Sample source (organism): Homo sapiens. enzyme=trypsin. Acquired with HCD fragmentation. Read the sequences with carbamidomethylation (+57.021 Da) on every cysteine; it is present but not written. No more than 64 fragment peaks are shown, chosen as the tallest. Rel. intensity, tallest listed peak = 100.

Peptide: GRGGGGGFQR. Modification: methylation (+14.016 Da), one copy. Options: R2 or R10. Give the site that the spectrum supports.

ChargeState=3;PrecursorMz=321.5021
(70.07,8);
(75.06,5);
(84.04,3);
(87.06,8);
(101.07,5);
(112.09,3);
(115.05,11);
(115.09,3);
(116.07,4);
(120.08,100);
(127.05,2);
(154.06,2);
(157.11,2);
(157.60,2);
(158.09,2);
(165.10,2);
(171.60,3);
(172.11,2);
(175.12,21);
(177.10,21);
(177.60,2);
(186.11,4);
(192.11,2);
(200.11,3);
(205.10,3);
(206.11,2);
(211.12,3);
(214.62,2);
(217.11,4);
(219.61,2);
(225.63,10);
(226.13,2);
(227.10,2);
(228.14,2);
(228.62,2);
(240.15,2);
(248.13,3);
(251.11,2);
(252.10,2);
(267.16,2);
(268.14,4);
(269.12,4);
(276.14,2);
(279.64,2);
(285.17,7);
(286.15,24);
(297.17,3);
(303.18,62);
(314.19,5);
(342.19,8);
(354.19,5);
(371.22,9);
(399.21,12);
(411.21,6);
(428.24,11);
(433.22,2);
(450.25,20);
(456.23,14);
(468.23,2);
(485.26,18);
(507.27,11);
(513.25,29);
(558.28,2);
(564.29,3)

Judged by y1 at 175.12, y2 at 303.18 and b7 at 513.25, the fit is to R2 and not to R10. The modification is assigned to R2: GR[Methyl]GGGGGFQR.

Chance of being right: 0.99
Interpreted peaks: 175.12 y1 | 303.18 y2 | 450.25 y3 | 225.63 y3++ | 507.27 y4 | 564.29 y5 | 228.14 b2 | 285.17 b3 | 342.19 b4 | 171.60 b4++ | 399.21 b5 | 200.11 b5++ | 456.23 b6 | 228.62 b6++ | 513.25 b7 | 157.11 y1-H2O | 158.09 y1-NH3 | 286.15 y2-NH3 | 433.22 y3-NH3 | 217.11 y3-NH3++ | 211.12 b2-NH3 | 267.16 b3-H2O | 268.14 b3-NH3 | 219.61 b6-H2O++ | 248.13 b7-H2O++ | 314.19 a4 | 371.22 a5 | 428.24 a6 | 485.26 a7 | 87.06 internal-GG-CO | 115.05 internal-GG | 177.10 internal-GF-CO | 205.10 internal-GF | 276.14 internal-FQ | 84.04 Imm-Q-NH3 | 101.07 Imm-Q | 112.09 Imm-R-NH3 | 120.08 Imm-F | 226.13 y3++ 13C